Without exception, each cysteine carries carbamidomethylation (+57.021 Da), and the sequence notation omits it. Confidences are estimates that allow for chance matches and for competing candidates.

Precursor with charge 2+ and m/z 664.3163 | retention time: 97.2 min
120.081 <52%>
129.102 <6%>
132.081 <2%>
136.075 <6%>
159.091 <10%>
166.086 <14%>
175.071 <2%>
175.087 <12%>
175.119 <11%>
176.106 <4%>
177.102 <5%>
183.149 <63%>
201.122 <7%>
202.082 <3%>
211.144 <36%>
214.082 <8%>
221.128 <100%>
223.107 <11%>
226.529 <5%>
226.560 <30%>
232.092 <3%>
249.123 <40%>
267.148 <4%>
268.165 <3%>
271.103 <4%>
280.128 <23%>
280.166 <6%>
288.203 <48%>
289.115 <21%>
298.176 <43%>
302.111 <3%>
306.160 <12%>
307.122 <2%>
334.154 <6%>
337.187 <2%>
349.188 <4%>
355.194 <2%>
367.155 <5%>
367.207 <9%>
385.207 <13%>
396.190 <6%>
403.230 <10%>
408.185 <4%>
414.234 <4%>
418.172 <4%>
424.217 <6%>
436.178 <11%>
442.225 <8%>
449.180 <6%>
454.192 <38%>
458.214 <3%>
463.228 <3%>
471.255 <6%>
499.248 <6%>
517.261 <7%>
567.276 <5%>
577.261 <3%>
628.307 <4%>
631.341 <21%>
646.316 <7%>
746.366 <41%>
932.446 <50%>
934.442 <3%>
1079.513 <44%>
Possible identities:
1. TFFWDIDDIR (prob. 0.99)
Modifications: none | Elemental formula: C63H86N14O18 | Calculated monoisotopic mass: 1326.6245 Da | Bond coverage: 7 of 9 | Protein: Glutamate dehydrogenase (Ferpe_1357, H9UD41) | Protein positions: 369-378 | Observed mass: 1326.618 Da | Peptide ends: one end was not made by the enzyme | Order taken from the database: T1-F2, I6-D7
Labelled peaks: 120.081 [imm F], 159.091 [imm W], 175.119 [y1], 221.128 [a2], 249.123 [b2], 288.203 [y2], 302.111 [int. WD], 306.160 [int. FW-CO], 334.154 [int. FW], 396.190 [b3], 403.230 [y3], 449.180 [int. FWD], 458.214 [y7-NH3(2+)], 631.341 [y5], 746.366 [y6], 932.446 [y7], 1079.513 [y8]

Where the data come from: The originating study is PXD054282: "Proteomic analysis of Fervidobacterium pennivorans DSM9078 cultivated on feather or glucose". Origin (species): Fervidobacterium pennivorans DSM 9078. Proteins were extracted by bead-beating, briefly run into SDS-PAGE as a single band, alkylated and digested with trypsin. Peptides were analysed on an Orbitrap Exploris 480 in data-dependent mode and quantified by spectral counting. Protein digestion was performed with trypsin. The instrument was Orbitrap Exploris 480.